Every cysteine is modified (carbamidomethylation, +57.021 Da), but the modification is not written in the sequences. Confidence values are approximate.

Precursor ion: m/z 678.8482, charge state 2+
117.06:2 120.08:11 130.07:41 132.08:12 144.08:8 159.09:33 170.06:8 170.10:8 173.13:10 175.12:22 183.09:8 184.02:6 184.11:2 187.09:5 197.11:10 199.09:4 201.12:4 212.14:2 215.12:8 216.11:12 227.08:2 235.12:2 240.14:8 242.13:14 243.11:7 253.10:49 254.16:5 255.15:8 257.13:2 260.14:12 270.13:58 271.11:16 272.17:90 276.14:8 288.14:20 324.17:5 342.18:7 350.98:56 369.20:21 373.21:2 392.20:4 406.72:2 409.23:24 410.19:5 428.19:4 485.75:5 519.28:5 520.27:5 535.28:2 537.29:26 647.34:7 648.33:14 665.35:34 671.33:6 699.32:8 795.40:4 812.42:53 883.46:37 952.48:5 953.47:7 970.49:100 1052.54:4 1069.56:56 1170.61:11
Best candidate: WTVSAFQQHPR
Conf.: 99%
Could also be: nothing close
Modifications: none
Chemical formula: C62H89N19O16
Intensity explained: 68%
Bonds covered: 10 of 10
Neutral mass: 1355.682 Da
Order taken from the database: none
Ions assigned:
117.06 2 ?
120.08 11 imm. F
130.07 41 ?
132.08 12 ?
144.08 8 ?
159.09 33 imm. W
170.06 8 ?
170.10 8 ?
173.13 10 internal TV-CO
175.12 22 y_1
183.09 8 ?
184.02 6 ?
184.11 2 ?
187.09 5 ?
197.11 10 ?
199.09 4 ?
201.12 4 internal TV
212.14 2 ?
215.12 8 ?
216.11 12 ?
227.08 2 ?
235.12 2 internal HP
240.14 8 ?
242.13 14 ?
243.11 7 ?
253.10 49 ?
254.16 5 y_2-H2O
255.15 8 y_2-NH3
257.13 2 internal QQ
260.14 12 a_2
270.13 58 b_2-H2O
271.11 16 ?
272.17 90 y_2
276.14 8 internal FQ
288.14 20 b_2
324.17 5 ?
342.18 7 ?
350.98 56 ?
369.20 21 b_3-H2O
373.21 2 ?
392.20 4 y_3-NH3
406.72 2 y_6 2+
409.23 24 y_3
410.19 5 ?
428.19 4 ?
485.75 5 y_8 2+
519.28 5 y_4-H2O
520.27 5 y_4-NH3
535.28 2 y_9 2+
537.29 26 y_4
647.34 7 ?
648.33 14 y_5-NH3
665.35 34 y_5
671.33 6 ?
699.32 8 ?
795.40 4 y_6-NH3
812.42 53 y_6
883.46 37 y_7
952.48 5 y_8-H2O
953.47 7 y_8-NH3
970.49 100 y_8
1052.54 4 y_9-NH3
1069.56 56 y_9
1170.61 11 y_10

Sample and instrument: Sample: Homo sapiens. Ions fragmented via HCD.